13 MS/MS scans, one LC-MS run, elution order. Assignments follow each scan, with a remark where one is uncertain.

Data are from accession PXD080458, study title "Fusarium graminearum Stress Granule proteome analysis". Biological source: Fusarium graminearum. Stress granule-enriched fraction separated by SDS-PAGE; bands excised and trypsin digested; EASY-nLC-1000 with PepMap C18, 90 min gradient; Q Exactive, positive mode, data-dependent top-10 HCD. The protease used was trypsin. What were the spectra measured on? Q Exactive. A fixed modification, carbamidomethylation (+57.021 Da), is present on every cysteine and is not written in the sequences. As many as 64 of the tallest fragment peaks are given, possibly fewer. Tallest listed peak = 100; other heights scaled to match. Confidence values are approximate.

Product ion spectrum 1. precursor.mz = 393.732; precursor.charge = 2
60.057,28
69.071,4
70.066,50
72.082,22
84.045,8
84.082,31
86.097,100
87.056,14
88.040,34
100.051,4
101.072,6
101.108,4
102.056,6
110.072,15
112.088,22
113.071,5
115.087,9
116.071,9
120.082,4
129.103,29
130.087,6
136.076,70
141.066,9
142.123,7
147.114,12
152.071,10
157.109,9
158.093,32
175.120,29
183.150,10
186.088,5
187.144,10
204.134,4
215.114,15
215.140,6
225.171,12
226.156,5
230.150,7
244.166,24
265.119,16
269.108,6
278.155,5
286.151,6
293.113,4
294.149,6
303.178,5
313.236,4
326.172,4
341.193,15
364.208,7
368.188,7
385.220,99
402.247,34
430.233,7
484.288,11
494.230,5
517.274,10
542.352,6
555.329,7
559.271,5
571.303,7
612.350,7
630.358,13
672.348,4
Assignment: RIDVAGR
P(correct): 0.50
Other contenders: RLDVAGR 0.50
The I/L forms fit the peaks equally well.
Fragment ions for the first candidate:
72.082,imm(V)
86.097,imm(L/I)
88.040,imm(D)
112.088,imm(R-NH3)
157.109,y1-H2O
158.093,y1-NH3
175.120,y1
215.114,y2-NH3
286.151,y3-NH3
303.178,y3
385.220,b3
402.247,y4
484.288,b4
517.274,y5
555.329,b5
612.350,b6
630.358,y6

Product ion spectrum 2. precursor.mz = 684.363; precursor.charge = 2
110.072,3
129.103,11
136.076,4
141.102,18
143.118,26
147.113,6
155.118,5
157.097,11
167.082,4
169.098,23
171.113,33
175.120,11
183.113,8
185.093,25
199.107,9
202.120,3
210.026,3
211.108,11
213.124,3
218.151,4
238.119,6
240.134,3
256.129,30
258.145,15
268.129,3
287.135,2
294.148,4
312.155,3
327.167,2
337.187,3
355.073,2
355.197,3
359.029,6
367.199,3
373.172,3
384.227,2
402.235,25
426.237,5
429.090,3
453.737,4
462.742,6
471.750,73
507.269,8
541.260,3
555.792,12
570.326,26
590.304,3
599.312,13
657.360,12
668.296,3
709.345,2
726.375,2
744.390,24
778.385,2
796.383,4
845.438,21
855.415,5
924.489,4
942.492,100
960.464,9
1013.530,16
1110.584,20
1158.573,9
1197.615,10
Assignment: AVSPAPTSSPAPSAK
P(correct): 0.99
Protein match: SH3 domain-containing protein (FUG_LOCUS251754, A0A4E9DXY8); Protein's organism: Gibberella zeae; Stretches of unproven order: A1-V2, P10-A11, P12-S13
Fragment ions:
129.103,y1-H2O
141.102,internal-PA-CO
143.118,a2
147.113,y1
157.097,internal-SP-CO
167.082,internal-SP-H2O
169.098,internal-PA
171.113,b2
185.093,internal-SP
199.107,internal-PT
218.151,y2
238.119,internal-SPA-H2O
240.134,b3-H2O
256.129,internal-SPA
258.145,b3
327.167,internal-APSA
337.187,b4-H2O
355.197,b4
367.199,internal-PAPT
373.172,internal-PTSS
384.227,y4-H2O
402.235,y4
426.237,b5
462.742,y10-H2O²⁺
471.750,y10²⁺
507.269,y11²⁺
541.260,internal-PAPTSS
555.792,y12²⁺
570.326,y6
590.304,y13-H2O²⁺
599.312,y13²⁺
657.360,y7
726.375,y8-H2O
744.390,y8
845.438,y9
924.489,y10-H2O
942.492,y10
1013.530,y11
1110.584,y12
1197.615,y13

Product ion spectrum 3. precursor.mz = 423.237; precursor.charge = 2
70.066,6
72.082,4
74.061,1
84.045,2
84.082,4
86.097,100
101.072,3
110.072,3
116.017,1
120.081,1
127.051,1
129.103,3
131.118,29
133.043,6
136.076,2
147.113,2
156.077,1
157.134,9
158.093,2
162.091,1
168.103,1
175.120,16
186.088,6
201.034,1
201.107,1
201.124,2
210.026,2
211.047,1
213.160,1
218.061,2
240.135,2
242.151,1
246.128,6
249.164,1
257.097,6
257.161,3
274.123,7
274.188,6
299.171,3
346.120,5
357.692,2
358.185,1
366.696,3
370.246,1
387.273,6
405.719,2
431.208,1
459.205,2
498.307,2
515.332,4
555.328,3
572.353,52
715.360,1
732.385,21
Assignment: LCGQIVR
P(correct): 0.99
Protein match: Uncharacterized protein (FUG_LOCUS355961, A0A2H3FKQ9); Protein's organism: Gibberella zeae; Stretches of unproven order: none
Fragment ions:
72.082,imm(V)
84.045,imm(Q-NH3)
86.097,imm(L/I)
101.072,imm(Q)
133.043,imm(C(cam))
158.093,y1-NH3
175.120,y1
186.088,internal-GQ
213.160,internal-IV
218.061,internal-CG
242.151,internal-QI
246.128,a2
257.161,y2-NH3
274.123,b2
274.188,y2
299.171,internal-GQI
346.120,internal-CGQ
358.185,y6-NH3²⁺
366.696,y6²⁺
370.246,y3-NH3
387.273,y3
431.208,a4
459.205,b4
498.307,y4-NH3
515.332,y4
555.328,y5-NH3
572.353,y5
715.360,y6-NH3
732.385,y6

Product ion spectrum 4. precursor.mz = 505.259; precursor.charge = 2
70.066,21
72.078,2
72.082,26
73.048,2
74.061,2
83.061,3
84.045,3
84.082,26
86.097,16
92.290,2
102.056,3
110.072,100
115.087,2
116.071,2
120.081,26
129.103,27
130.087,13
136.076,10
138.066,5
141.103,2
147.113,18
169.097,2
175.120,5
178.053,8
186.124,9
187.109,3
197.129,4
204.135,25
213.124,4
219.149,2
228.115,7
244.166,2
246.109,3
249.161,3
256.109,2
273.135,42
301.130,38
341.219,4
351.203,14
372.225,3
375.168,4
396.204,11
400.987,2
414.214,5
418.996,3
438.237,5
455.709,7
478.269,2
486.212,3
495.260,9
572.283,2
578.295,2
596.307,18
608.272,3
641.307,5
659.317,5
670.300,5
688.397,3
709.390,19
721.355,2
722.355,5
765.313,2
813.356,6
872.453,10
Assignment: HYITGSFGK
P(correct): 0.99
Stretches of unproven order: none
Fragment ions:
74.061,imm(T)
84.082,imm(K-NH3)
86.097,imm(L/I)
110.072,imm(H)
120.081,imm(F)
129.103,y1-H2O
130.087,y1-NH3
136.076,imm(Y)
147.113,y1
186.124,y2-H2O
187.109,y2-NH3
204.135,y2
246.109,internal-TGS
273.135,a2
301.130,b2
351.203,y3
396.204,b3-H2O
414.214,b3
438.237,y4
495.260,y5
572.283,b5
578.295,y6-H2O
596.307,y6
641.307,b6-H2O
659.317,b6
709.390,y7
872.453,y8

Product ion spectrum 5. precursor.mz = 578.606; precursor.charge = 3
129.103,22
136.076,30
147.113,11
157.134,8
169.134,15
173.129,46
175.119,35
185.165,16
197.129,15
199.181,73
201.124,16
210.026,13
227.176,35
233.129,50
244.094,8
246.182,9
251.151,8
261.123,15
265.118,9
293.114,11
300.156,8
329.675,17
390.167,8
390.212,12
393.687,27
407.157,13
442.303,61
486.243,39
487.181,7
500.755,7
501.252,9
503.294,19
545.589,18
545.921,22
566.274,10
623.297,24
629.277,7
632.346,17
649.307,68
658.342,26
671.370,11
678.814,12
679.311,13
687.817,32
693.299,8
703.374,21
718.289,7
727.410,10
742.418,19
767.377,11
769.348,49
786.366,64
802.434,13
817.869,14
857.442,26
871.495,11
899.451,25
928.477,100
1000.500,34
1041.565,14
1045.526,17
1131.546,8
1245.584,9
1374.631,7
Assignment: VPYENMTLHYSSHR
P(correct): 0.99
Stretches of unproven order: S11-H13
Fragment ions:
136.076,imm(Y)
169.134,a2
175.119,y1
197.129,b2
390.167,internal-PYE
393.687,y6²⁺
407.157,internal-YEN
486.243,y4
500.755,y8²⁺
501.252,y8²⁺ M+1
545.589,y13³⁺
545.921,y13³⁺ M+1
566.274,y9²⁺
623.297,y10²⁺
649.307,y5
678.814,y11-H2O²⁺
679.311,y11-H2O²⁺ M+1
687.817,y11²⁺
769.348,y12²⁺
786.366,y6
817.869,y13²⁺
899.451,y7
1000.500,y8
1131.546,y9
1245.584,y10
1374.631,y11

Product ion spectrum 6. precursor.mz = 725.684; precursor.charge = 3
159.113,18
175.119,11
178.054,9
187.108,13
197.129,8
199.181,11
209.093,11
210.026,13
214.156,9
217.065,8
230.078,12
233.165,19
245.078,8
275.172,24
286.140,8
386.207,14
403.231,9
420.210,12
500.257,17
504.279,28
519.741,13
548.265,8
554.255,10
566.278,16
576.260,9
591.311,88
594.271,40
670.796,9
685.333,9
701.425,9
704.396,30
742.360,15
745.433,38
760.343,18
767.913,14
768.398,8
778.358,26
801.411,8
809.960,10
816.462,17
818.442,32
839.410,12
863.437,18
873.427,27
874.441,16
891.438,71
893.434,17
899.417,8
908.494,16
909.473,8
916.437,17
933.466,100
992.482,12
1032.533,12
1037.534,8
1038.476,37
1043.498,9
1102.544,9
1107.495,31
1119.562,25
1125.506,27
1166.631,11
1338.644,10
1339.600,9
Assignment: EPFTHPSLM[Oxidation]SVDNLSTQGAK
P(correct): 0.90
Protein match: RNase III domain-containing protein (FUG_LOCUS237203, A0A4E9DWP1); Protein's organism: Gibberella zeae; Stretches of unproven order: E1-M9, G18-K20
Fragment ions:
159.113,internal-SV-CO
187.108,internal-SV
209.093,b2-H2O
230.078,internal-DN
275.172,y3
386.207,y4-NH3
403.231,y4
504.279,y5
519.741,b9-H2O²⁺
591.311,y6
594.271,b5-H2O
704.396,y7
778.358,b7-H2O
801.411,y8-NH3
818.442,y8
891.438,b8-H2O
916.437,y9-NH3
933.466,y9
992.482,b9-CH4SO
1032.533,y10
1038.476,b9-H2O
1102.544,y11-NH3
1119.562,y11
1125.506,b10-H2O
1339.600,b12-H2O

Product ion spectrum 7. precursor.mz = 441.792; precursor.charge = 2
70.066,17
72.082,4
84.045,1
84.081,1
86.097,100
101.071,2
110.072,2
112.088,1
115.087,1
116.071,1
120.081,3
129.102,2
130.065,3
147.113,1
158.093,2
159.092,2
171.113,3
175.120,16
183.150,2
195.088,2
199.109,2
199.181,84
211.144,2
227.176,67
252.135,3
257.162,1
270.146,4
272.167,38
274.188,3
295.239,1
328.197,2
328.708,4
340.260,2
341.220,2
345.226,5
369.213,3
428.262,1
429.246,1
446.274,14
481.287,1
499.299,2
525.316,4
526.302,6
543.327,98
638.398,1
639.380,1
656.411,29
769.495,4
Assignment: LLLPTAVR
P(correct): 0.99
Protein match: U3 small nucleolar ribonucleoprotein protein IMP4 (FUG_LOCUS179093, A0A2H3GV67); Protein's organism: Gibberella zeae; Stretches of unproven order: none
Fragment ions:
70.066,imm(P)
72.082,imm(V)
86.097,imm(L/I)
112.088,imm(R-NH3)
158.093,y1-NH3
171.113,internal-AV
175.120,y1
183.150,internal-LP-CO
199.109,internal-PT
199.181,a2
211.144,internal-LP
227.176,b2
252.135,internal-PTA-H2O
257.162,y2-NH3
270.146,internal-PTA
272.167,y5²⁺
274.188,y2
328.197,y3-NH3
328.708,y6²⁺
340.260,b3
345.226,y3
369.213,internal-PTAV
428.262,y4-H2O
429.246,y4-NH3
446.274,y4
525.316,y5-H2O
526.302,y5-NH3
543.327,y5
638.398,y6-H2O
639.380,y6-NH3
656.411,y6
769.495,y7

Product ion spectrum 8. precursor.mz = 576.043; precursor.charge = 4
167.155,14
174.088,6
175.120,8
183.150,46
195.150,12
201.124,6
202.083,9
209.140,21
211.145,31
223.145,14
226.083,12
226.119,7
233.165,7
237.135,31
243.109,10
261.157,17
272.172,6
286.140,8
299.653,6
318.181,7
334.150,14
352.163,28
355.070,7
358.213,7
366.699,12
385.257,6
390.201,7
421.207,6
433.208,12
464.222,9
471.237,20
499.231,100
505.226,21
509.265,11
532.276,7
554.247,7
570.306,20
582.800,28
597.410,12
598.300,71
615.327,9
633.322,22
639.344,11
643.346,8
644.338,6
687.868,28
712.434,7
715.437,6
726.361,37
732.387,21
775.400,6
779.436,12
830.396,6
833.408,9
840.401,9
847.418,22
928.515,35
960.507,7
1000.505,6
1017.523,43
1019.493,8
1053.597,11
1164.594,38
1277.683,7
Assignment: HVDFVQNSPLFGLDVKDENK
P(correct): 0.99
Protein match: tRNA-binding domain-containing protein (FUG_LOCUS89269, A0A2H3HA02); Protein's organism: Gibberella zeae; Stretches of unproven order: H1-V2, N19-K20
Fragment ions:
174.088,internal-NS-CO
183.150,internal-PL-CO
202.083,internal-NS
209.140,a2
211.145,internal-PL
237.135,b2
243.109,internal-QN
261.157,y2
286.140,internal-GLD
299.653,b5²⁺
318.181,internal-LFG
334.150,b3-H2O
352.163,b3
358.213,internal-PLF
366.699,y6²⁺
390.201,y3
433.208,internal-FGLD
464.222,b8²⁺
471.237,a4
499.231,b4
505.226,y4
509.265,y9²⁺
570.306,a5
582.800,y10²⁺
598.300,b5
633.322,y5
639.344,y11²⁺
643.346,internal-PLFGLD
687.868,y12²⁺
726.361,b6
732.387,y6
830.396,y7-NH3
840.401,b7
847.418,y7
960.507,y8
1000.505,y9-NH3
1017.523,y9
1164.594,y10
1277.683,y11

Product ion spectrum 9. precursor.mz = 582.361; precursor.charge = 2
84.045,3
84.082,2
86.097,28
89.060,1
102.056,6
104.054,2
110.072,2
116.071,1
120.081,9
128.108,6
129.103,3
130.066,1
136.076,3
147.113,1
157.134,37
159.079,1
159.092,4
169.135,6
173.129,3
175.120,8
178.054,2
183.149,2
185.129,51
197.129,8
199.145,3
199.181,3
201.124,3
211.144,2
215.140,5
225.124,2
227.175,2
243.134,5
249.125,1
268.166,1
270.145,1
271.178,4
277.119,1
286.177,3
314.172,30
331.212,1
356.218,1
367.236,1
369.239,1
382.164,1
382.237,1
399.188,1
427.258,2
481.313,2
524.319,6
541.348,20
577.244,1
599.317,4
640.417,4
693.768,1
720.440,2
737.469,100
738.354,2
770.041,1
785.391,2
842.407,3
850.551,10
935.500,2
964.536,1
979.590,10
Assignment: ALELPVPLGVR
P(correct): 0.99
Protein match: Small ribosomal subunit protein uS7m (FUG_LOCUS733, A0A2H3FLL4); Protein's organism: Gibberella zeae; Stretches of unproven order: A1-L2, G9-V10
Fragment ions:
84.045,imm(E-H2O)
86.097,imm(L/I)
102.056,imm(E)
157.134,a2
169.135,internal-PV-CO
175.120,y1
183.149,internal-LP-CO
185.129,b2
197.129,internal-PV
211.144,internal-LP
215.140,internal-LE-CO
225.124,internal-LE-H2O
243.134,internal-LE
268.166,internal-PLG
271.178,y5²⁺
286.177,a3
314.172,b3
331.212,y3
356.218,internal-LEL
367.236,internal-VPLG
369.239,y7²⁺
427.258,b4
524.319,y5-NH3
541.348,y5
640.417,y6
720.440,b7
737.469,y7
850.551,y8
979.590,y9

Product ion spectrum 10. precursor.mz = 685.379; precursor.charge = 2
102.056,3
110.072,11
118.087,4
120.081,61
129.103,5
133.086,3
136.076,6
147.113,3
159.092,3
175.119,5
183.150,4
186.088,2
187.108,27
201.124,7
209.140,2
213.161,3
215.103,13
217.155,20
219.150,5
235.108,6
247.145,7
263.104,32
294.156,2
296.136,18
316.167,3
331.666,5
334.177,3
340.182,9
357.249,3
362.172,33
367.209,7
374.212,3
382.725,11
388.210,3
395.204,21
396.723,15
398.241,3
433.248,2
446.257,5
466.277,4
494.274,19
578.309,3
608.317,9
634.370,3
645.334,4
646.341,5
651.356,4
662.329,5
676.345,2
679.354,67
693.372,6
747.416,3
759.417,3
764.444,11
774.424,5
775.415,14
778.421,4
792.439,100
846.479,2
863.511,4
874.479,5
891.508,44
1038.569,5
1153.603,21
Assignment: TGHVVNALVFDVV
P(correct): 0.99
Protein match: Ubiquitin-like domain-containing protein (FUG_LOCUS55397, A0A2H3G849); Protein's organism: Gibberella zeae; Stretches of unproven order: T1-H3
Fragment ions:
110.072,imm(H)
118.087,y1
120.081,imm(F)
186.088,internal-NA
187.108,internal-DV-CO
213.161,internal-LV
215.103,internal-DV
217.155,y2
219.150,internal-VF-CO
235.108,internal-FD-CO
247.145,internal-VF
263.104,internal-FD
294.156,internal-GHV
296.136,b3
331.666,b7-NH3²⁺
340.182,b7²⁺
362.172,internal-VFD
367.209,a4
388.210,b8-NH3²⁺
395.204,b4
396.723,b8²⁺
398.241,internal-VNAL
446.257,b9²⁺
466.277,a5
494.274,b5
608.317,b6
651.356,a7
662.329,b7-NH3
679.354,b7
764.444,a8
774.424,b8-H2O
775.415,b8-NH3
792.439,b8
863.511,a9
874.479,b9-NH3
891.508,b9
1038.569,b10
1153.603,b11

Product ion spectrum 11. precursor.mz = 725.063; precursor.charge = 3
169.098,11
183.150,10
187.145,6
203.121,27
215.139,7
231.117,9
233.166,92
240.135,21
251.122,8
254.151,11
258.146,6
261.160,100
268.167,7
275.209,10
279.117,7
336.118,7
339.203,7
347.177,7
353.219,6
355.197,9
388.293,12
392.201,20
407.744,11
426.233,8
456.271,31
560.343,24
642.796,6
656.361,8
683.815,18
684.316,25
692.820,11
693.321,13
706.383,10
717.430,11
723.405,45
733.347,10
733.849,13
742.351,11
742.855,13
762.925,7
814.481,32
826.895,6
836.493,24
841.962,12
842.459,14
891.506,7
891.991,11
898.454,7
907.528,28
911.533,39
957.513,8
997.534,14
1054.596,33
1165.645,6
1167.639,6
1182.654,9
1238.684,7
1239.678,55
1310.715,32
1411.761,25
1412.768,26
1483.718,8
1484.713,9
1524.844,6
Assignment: LFMVGTLTAGQFAIYGDLKK
P(correct): 0.99
Protein match: Mitochondrial phosphate carrier protein (FUG_LOCUS55219, A0A4U9EVN5); Protein's organism: Gibberella zeae; Stretches of unproven order: L1-F2, G5-T6, G16-D17
Fragment ions:
187.145,internal-TL-CO
203.121,internal-MV-CO
215.139,internal-TL
231.117,internal-MV
233.166,a2
240.135,internal-VGT-H2O
251.122,internal-FM-CO
258.146,internal-VGT
261.160,b2
275.209,y2
279.117,internal-FM
336.118,internal-YGD
388.293,y3
392.201,b3
560.343,y5
706.383,y13²⁺
723.405,y6
762.925,y14²⁺
836.493,y7
841.962,y16²⁺
842.459,y16²⁺ M+1
907.528,y8
1054.596,y9
1182.654,y10
1239.678,y11
1310.715,y12
1411.761,y13
1412.768,y13 M+1
1524.844,y14

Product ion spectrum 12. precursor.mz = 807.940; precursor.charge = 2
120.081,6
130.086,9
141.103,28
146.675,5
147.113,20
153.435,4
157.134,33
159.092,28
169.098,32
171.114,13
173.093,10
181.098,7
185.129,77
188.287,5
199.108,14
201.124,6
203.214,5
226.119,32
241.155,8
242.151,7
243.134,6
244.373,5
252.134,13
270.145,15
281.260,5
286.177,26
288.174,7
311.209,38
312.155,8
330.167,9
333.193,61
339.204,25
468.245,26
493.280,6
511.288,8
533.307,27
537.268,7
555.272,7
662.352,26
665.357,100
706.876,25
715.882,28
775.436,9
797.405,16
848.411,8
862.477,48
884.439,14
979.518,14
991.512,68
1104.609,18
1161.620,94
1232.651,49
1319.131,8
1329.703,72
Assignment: LATPAGLESLESIWK
P(correct): 0.99
Protein match: Mediator of RNA polymerase II transcription subunit 8 (MED8, A0A4U9ENB6); Protein's organism: Gibberella zeae; Stretches of unproven order: L1-A2, S12-I13
Fragment ions:
130.086,y1-NH3
141.103,internal-PA-CO
147.113,y1
157.134,a2
159.092,imm(W)
169.098,internal-PA
171.114,internal-GL
173.093,internal-AT
181.098,internal-TP-H2O
185.129,b2
199.108,internal-TP
201.124,internal-SL
226.119,internal-PAG
242.151,internal-AGL
243.134,internal-LE
252.134,internal-ATP-H2O
270.145,internal-ATP
286.177,b3
312.155,internal-LES-H2O
330.167,internal-LES
333.193,y2
339.204,internal-PAGL
468.245,internal-PAGLE
493.280,b6-H2O
511.288,b6
533.307,y4
662.352,y5
665.357,y12²⁺
706.876,y13-H2O²⁺
715.882,y13²⁺
775.436,y6
862.477,y7
991.512,y8
1161.620,y10
1232.651,y11
1329.703,y12

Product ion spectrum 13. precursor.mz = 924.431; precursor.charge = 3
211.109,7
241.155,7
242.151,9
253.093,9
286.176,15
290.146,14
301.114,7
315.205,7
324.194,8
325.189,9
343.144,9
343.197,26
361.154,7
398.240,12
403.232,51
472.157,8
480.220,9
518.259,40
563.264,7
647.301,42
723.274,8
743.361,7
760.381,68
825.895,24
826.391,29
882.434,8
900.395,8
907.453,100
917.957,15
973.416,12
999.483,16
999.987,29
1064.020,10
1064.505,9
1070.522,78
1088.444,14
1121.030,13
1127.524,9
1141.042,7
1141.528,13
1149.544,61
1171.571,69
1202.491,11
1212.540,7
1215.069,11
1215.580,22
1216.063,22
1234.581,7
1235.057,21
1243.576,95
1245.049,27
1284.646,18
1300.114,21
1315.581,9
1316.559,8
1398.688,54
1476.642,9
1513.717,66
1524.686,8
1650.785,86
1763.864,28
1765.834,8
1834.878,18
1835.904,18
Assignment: TAIGMGNEYALHDNLTYFIEDIDR
P(correct): 0.90
Protein match: Guanine nucleotide-binding protein alpha-2 subunit (FUG_LOCUS179026, A0A2H3GLZ1); Protein's organism: Gibberella zeae; Stretches of unproven order: T1-A2, D23-R24
Fragment ions:
242.151,internal-AIG
253.093,internal-HD
286.176,b3
290.146,y2
301.114,internal-GNE
315.205,a4
325.189,b4-H2O
343.197,b4
403.232,y3
480.220,internal-LHDN
518.259,y4
647.301,y5
743.361,y6-NH3
760.381,y6
825.895,y13²⁺
826.391,y13²⁺ M+1
882.434,y14²⁺
907.453,y7
917.957,y15²⁺
999.483,y16²⁺
999.987,y16²⁺ M+1
1064.020,y17²⁺
1070.522,y8
1121.030,y18²⁺
1127.524,b20²⁺
1141.042,y19-NH3²⁺
1149.544,y19²⁺
1171.571,y9
1215.069,y20²⁺
1215.580,y20²⁺ M+1
1234.581,y21-H2O²⁺
1235.057,y21-NH3²⁺
1243.576,y21²⁺
1284.646,y10
1300.114,y22²⁺
1398.688,y11
1513.717,y12
1650.785,y13
1763.864,y14
1834.878,y15